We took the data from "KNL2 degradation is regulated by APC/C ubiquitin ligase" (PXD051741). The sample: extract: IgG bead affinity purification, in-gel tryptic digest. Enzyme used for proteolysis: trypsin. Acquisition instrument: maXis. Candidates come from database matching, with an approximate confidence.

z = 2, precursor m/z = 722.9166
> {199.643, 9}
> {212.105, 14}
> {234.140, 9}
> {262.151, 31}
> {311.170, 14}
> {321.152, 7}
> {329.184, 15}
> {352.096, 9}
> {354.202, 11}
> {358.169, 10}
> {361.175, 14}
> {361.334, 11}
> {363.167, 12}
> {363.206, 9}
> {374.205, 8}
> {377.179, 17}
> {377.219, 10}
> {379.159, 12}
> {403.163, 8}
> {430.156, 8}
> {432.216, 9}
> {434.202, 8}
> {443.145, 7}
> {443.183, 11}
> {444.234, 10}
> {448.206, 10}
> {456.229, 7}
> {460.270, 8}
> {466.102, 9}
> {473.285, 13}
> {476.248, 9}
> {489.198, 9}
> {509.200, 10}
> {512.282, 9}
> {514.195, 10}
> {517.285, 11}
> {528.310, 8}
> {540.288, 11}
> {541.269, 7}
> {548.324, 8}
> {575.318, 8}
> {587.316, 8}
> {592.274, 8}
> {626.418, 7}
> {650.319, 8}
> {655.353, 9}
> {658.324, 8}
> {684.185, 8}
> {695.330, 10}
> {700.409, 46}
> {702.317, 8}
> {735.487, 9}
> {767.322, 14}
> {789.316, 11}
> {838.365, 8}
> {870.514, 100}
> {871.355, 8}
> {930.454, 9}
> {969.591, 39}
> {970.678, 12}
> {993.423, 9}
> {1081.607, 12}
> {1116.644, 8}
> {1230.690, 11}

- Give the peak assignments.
  y4 = 473.285, y5 = 587.316, y6 = 700.409, y8 = 870.514, y9 = 969.591, y10 = 1116.644, y11 = 1230.690, b3 = 329.184, b4 = 476.248, b5 = 575.318, b3-H2O = 311.170, internal TNF = 363.167

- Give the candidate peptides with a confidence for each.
  LTNFVGILNQGLR
Conf.: very strong

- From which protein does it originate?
  Poly [ADP-ribose] polymerase 1 (PARP1, Q9ZP54), residues 837 to 849 (other genes whose proteins hold it: 4).